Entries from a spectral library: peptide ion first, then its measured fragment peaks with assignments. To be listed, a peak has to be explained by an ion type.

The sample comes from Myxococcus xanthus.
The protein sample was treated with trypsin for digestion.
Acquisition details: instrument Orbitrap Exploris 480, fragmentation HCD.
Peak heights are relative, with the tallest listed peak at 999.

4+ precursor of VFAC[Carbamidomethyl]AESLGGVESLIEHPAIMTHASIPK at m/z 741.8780
303.114	138	internal AC[Carbamidomethyl]A
318.182	216	b3
361.118	225	internal C[Carbamidomethyl]AE
651.851	247	y12(2+)
716.378	177	y13(2+)
716.877	183	y13(2+) iso1
765.326	144	b7
772.914	300	y14(2+)
773.417	345	y14(2+) iso1
829.456	170	y15(2+)
829.954	261	y15(2+) iso1
872.974	647	y16(2+)
928.499	131	y17-18(2+)
937.495	838	y17(2+)
987.038	131	y18(2+)
987.535	201	y18(2+) iso1
992.469	151	b10
1015.542	225	y19(2+)
1016.043	327	y19(2+) iso1
1044.057	999	y20(2+)
1100.590	262	y21(2+)
1144.111	234	y22(2+)
1165.643	639	y11
1244.147	149	y24(2+)
ID confidence: almost certain, 99%

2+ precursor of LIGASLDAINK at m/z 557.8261
261.157	141	y2
284.197	112	b3
299.172	101	internal AIN
374.240	94	y3
387.190	55	internal ASLD
445.279	79	y4
501.282	53	y10(2+)
560.303	74	y5
673.401	55	y6
760.414	194	y7
831.458	160	y8
871.462	70	y9-17
888.478	999	y9
1001.573	69	y10
ID confidence: almost certain, 99%